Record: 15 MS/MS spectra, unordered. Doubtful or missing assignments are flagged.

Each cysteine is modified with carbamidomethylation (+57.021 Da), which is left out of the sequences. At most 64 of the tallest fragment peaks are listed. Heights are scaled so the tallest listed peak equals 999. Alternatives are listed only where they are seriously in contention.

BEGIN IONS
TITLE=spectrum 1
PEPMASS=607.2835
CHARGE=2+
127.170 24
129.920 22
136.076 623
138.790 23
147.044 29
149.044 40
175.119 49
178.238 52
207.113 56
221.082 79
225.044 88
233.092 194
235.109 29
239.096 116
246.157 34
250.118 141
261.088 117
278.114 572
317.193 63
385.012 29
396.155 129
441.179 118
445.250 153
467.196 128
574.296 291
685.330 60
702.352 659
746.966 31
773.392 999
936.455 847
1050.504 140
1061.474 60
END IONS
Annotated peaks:
175.119: y1 +R
246.157: y2 +A
317.193: y3 +A
445.250: y4 +Q
574.296: y5 +E
702.352: y6 +Q
773.392: y7 +A
936.455: y8 +Y
1050.504: y9 +N
278.114: b2 +YN
441.179: b3 +Y
685.330: y6-NH3
261.088: b2-NH3
250.118: a2
207.113: int YA-CO
235.109: int YA
136.076: imm(Y)
Best match: YNYAQEQAAR
Assignment confidence: very high
Calculated mass: 1212.5523 Da
Intensity explained: 83%
Precursor neutral mass: 1212.552 Da

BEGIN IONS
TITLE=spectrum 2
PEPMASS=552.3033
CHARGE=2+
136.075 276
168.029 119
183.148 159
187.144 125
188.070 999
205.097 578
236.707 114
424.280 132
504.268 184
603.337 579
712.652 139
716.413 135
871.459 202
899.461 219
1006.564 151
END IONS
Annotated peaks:
504.268: y4
603.337: y5 +V
716.413: y6 +I
136.075: imm(Y)
Best match: [Gln->pyro-Glu]-QIYIVELDK
Assignment confidence: high
Calculated mass: 1102.5910 Da
Intensity explained: 29%
Precursor neutral mass: 1102.592 Da

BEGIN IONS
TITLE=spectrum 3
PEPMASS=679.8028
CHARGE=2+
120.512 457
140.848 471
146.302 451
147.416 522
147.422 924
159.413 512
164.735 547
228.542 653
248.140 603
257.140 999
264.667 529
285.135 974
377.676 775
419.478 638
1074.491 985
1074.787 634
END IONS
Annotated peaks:
1074.491: y9
285.135: b2 +HF
257.140: a2
Best match: HFSNQDFHGNR
Assignment confidence: low
Precursor neutral mass: 1357.591 Da

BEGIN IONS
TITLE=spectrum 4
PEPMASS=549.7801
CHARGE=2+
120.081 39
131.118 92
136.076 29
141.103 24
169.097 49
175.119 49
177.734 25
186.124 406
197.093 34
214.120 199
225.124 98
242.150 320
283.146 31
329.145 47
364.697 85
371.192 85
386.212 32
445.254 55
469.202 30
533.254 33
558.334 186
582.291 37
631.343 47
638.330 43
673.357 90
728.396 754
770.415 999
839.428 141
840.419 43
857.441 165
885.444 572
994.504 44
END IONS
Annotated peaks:
175.119: y1 +R
445.254: y4 +AAQ
558.334: y5 +L
673.357: y6 +D
770.415: y7 +P
885.444: y8 +D
214.120: b2 +NV
329.145: b3 +D
197.093: b2-NH3
186.124: a2
371.192: int DLAA
Best match: NVDPDLAAQR
Assignment confidence: very high
Calculated mass: 1097.5465 Da
Intensity explained: 56%
Precursor neutral mass: 1097.546 Da

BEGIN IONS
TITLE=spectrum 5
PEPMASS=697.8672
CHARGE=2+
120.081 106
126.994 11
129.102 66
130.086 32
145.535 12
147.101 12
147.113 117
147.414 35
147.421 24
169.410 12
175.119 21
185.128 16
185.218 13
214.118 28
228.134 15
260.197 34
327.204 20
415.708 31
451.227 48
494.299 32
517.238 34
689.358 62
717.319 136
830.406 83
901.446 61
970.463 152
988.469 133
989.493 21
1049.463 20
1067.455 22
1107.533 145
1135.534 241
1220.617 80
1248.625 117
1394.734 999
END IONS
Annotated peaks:
147.113: y1 +K
260.197: y2 +I
494.299: y4 +SF
517.238: b5
717.319: b7 +EA
830.406: b8 +L
415.708: b8++
901.446: b9 +A
451.227: b9++
988.469: b10 +S
1135.534: b11 +F
1248.625: b12 +I
129.102: y1-H2O
130.086: y1-NH3
1220.617: y12-H2O
970.463: b10-H2O
689.358: precursor-NH3++
1394.734: precursor
185.128: int AL
120.081: imm(F)
Best match: RSASDEALASFIK
Assignment confidence: very high
Calculated mass: 1393.7201 Da
Intensity explained: 86%
Precursor neutral mass: 1393.720 Da

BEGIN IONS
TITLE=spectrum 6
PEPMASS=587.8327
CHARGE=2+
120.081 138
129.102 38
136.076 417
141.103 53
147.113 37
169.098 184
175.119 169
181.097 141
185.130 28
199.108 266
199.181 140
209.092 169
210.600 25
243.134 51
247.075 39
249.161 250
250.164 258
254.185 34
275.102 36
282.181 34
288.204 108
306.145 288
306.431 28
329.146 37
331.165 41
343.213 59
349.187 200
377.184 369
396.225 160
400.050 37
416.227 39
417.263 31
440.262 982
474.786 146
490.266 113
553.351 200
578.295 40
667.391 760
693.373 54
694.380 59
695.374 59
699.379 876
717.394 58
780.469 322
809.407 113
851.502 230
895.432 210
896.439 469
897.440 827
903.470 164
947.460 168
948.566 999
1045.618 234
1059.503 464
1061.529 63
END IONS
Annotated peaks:
175.119: y1 +R
343.213: y3 +PA
440.262: y4 +P
553.351: y5 +L
667.391: y6 +N
780.469: y7 +L
851.502: y8 +A
948.566: y9 +P
474.786: y9++
1045.618: y10 +P
209.092: b2-H2O
306.145: b3-H2O
377.184: b4-H2O
490.266: b5-H2O
717.394: b7-H2O
199.108: a2
141.103: int PA-CO
169.098: int PA
185.130: int AL
282.181: int PAL
396.225: int PALN
Best match: EPPALNLPPAR
Assignment confidence: very high
Calculated mass: 1173.6506 Da
Intensity explained: 51%
Precursor neutral mass: 1173.651 Da

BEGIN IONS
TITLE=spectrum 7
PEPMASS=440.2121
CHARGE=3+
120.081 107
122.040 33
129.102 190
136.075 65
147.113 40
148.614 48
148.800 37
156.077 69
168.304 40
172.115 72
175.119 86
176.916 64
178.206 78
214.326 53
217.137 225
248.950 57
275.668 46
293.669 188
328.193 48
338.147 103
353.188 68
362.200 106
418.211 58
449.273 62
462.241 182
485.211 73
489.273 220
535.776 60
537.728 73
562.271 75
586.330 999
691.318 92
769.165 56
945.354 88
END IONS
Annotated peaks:
175.119: y1 +R
489.273: y5
586.330: y6 +P
293.669: y6++
362.200: y7++ +H
462.241: y9++ +AE
535.776: y10++ +F
328.193: y3-NH3
353.188: y7-H2O++
418.211: y8-NH3++
338.147: int AEH
120.081: imm(F)
Best match: M[Oxidation]TFAEHPSGGLR
Assignment confidence: very high
Calculated mass: 1317.6136 Da
Intensity explained: 58%
Precursor neutral mass: 1317.614 Da

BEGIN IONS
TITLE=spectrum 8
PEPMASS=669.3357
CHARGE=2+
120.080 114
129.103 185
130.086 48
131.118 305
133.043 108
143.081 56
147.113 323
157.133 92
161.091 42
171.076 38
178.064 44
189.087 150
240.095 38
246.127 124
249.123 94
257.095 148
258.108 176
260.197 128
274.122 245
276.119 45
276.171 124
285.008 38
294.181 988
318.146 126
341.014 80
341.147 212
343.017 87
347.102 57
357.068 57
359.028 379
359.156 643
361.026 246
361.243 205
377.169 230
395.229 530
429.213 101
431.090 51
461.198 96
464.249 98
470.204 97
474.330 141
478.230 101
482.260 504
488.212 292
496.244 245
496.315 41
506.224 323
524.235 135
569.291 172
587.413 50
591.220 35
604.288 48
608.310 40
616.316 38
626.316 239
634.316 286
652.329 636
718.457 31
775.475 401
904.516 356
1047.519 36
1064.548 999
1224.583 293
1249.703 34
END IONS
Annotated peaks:
147.113: y1 +K
260.197: y2 +L
361.243: y3 +T
474.330: y4 +L
587.413: y5 +L
718.457: y6 +M
775.475: y7 +G
904.516: y8 +E
1064.548: y9 +C
1224.583: y10 +C
274.122: b2 +LC
129.103: y1-H2O
130.086: y1-NH3
1047.519: y9-NH3
604.288: y10-NH3++
246.127: a2
347.102: int CEG
133.043: imm(C(cam))
Best match: LCCEGMLLTLK
Assignment confidence: very high
Calculated mass: 1336.6553 Da
Intensity explained: 30%
Precursor neutral mass: 1336.657 Da

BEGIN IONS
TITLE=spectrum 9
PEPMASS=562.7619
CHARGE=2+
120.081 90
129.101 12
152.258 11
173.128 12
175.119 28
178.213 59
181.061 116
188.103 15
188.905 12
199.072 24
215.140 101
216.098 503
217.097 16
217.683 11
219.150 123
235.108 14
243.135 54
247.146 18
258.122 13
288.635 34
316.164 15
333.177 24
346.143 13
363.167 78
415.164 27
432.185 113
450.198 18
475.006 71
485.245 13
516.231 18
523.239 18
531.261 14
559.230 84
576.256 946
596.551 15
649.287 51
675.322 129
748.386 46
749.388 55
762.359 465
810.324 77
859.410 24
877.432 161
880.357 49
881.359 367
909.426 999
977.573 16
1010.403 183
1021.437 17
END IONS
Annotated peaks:
175.119: y1 +R
576.256: y5
288.635: y5++
675.322: y6 +V
762.359: y7 +S
909.426: y8 +F
216.098: b2 +SQ
363.167: b3 +F
450.198: b4 +S
559.230: y5-NH3
199.072: b2-NH3
346.143: b3-NH3
432.185: b4-H2O
531.261: b5-H2O
188.103: a2
217.097: int FS-H2O
235.108: int FS
120.081: imm(F)
Best match: SQFSVPCGSR
Assignment confidence: very high
Calculated mass: 1123.5080 Da
Intensity explained: 67%
Precursor neutral mass: 1123.509 Da

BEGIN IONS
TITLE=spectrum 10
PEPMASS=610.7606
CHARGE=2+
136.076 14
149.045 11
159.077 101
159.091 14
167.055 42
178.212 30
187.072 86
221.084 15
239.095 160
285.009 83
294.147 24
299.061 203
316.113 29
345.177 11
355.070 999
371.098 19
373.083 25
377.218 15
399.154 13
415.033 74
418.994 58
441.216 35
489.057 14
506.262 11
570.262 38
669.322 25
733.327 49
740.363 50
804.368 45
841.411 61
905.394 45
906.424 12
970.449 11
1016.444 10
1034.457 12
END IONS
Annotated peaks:
294.147: y2 +M[Oxidation]K
441.216: y3 +F
570.262: y4 +E
733.327: y5 +Y
804.368: y6 +A
905.394: y7 +T
1034.457: y8 +E
187.072: b2 +DA
316.113: b3 +E
377.218: y3-CH4SO
506.262: y4-CH4SO
669.322: y5-CH4SO
740.363: y6-CH4SO
841.411: y7-CH4SO
970.449: y8-CH4SO
1016.444: y8-H2O
399.154: b4-H2O
159.077: a2
136.076: imm(Y)
Best match: DAETAYEFM[Oxidation]K
Assignment confidence: very high
Calculated mass: 1219.5067 Da
Intensity explained: 28%
Precursor neutral mass: 1219.507 Da

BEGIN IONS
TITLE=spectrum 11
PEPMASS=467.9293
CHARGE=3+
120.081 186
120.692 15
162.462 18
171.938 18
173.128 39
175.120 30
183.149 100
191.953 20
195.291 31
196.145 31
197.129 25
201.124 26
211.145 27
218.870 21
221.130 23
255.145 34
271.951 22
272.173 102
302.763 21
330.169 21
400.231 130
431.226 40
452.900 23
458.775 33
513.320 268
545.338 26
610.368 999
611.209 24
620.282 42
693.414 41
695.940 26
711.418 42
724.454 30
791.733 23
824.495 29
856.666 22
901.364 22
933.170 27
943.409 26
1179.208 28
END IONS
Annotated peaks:
175.120: y1 +R
272.173: y2 +P
400.231: y3 +Q
513.320: y4 +L
610.368: y5 +P
711.418: y6 +T
824.495: y7 +L
255.145: y2-NH3
693.414: y6-H2O
431.226: b4-H2O
221.130: a2
173.128: int SI-CO
183.149: int PL-CO
201.124: int SI
211.145: int PL
330.169: int SIE
120.081: imm(F)
Best match: FTSIELTPLQPR
Assignment confidence: very high
Calculated mass: 1400.7664 Da
Intensity explained: 79%
Precursor neutral mass: 1400.766 Da

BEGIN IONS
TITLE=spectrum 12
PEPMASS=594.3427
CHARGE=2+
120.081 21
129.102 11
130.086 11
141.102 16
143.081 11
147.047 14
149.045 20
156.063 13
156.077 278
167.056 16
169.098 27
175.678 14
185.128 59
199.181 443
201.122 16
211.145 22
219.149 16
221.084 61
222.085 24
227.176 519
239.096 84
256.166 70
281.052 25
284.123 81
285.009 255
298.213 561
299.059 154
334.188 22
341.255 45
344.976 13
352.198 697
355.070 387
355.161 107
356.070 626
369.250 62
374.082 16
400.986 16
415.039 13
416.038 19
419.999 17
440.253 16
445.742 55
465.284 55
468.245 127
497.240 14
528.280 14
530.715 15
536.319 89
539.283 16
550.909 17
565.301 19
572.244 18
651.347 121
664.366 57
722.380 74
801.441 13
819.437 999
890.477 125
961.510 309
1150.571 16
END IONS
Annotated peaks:
156.077: y1 +H
352.198: y3 +PV
465.284: y4 +L
536.319: y5 +A
651.347: y6 +D
722.380: y7 +A
819.437: y8 +P
890.477: y9 +A
445.742: y9++
961.510: y10 +A
227.176: b2 +LL
298.213: b3 +A
369.250: b4 +A
334.188: y3-H2O
199.181: a2
341.255: a4
141.102: int AP-CO
143.081: int AA
169.098: int AP
185.128: int LA
211.145: int LP
256.166: int LAA
284.123: int PAD
355.161: int APAD
468.245: int PADAL
565.301: int PADALP
Best match: LLAAPADALPVH
Assignment confidence: very high
Calculated mass: 1186.6710 Da
Intensity explained: 71%
Precursor neutral mass: 1186.671 Da

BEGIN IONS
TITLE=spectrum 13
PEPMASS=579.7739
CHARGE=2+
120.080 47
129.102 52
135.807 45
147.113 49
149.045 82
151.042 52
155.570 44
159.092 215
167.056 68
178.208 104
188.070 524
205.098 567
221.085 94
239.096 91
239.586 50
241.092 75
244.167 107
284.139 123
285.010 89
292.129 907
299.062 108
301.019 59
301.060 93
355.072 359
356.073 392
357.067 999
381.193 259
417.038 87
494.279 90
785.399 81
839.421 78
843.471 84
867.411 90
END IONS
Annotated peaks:
205.098: y1 +W
292.129: y2 +S
785.399: y6
867.411: b7
839.421: a7
381.193: int PPW
494.279: int PPWI
159.092: imm(W)
Best match: MNQPPWISW
Assignment confidence: high
Calculated mass: 1157.5328 Da
Intensity explained: 37%
Precursor neutral mass: 1157.533 Da

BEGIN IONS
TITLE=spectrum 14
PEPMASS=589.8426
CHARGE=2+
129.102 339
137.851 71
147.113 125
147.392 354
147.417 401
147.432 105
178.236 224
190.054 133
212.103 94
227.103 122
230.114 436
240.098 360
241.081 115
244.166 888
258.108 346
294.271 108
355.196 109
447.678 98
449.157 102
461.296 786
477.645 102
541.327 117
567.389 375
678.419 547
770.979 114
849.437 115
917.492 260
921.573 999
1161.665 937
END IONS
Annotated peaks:
147.113: y1 +K
244.166: y2 +P
567.389: y5 +PIL
921.573: y8 +PEK
461.296: y8++
258.108: b2 +QE
129.102: y1-H2O
240.098: b2-H2O
241.081: b2-NH3
230.114: a2
227.103: int EP
355.196: int PEK
678.419: int PEKPIL
Best match: QEPEKPILPK
Assignment confidence: high
Calculated mass: 1177.6707 Da
Intensity explained: 62%
Precursor neutral mass: 1177.671 Da

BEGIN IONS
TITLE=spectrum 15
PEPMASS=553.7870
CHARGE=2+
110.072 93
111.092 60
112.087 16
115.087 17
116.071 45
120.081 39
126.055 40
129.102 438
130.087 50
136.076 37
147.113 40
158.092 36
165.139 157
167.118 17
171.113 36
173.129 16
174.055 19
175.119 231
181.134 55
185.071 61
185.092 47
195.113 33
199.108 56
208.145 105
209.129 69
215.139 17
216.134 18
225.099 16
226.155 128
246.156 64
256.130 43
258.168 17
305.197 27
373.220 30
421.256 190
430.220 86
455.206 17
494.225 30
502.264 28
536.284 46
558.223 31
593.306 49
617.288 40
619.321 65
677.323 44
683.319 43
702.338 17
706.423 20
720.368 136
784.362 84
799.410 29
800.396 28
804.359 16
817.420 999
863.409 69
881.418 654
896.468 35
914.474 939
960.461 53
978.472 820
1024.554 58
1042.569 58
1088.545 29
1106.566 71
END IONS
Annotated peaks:
175.119: y1 +R
421.256: y3 +FV
536.284: y4 +D
683.319: y5 +M[Oxidation]
784.362: y6 +T
881.418: y7 +P
978.472: y8 +P
226.155: b2 +KP
158.092: y1-NH3
619.321: y5-CH4SO
720.368: y6-CH4SO
817.420: y7-CH4SO
863.409: y7-H2O
914.474: y8-CH4SO
960.461: y8-H2O
208.145: b2-H2O
209.129: b2-NH3
305.197: b3-H2O
1106.566: precursor
558.223: int PPTM[Oxidation]D
112.087: imm(R-NH3)
120.081: imm(F)
Best match: KPPTM[Oxidation]DFVR
Assignment confidence: very high
Calculated mass: 1105.5590 Da
Intensity explained: 70%
Precursor neutral mass: 1105.559 Da

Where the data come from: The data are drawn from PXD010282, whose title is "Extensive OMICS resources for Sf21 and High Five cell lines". The study covers Spodoptera frugiperda and Trichoplusia ni. The peptides result from digestion with trypsin. Multiply charged fragments may be listed at their singly charged m/z, since the data were charge-deconvoluted.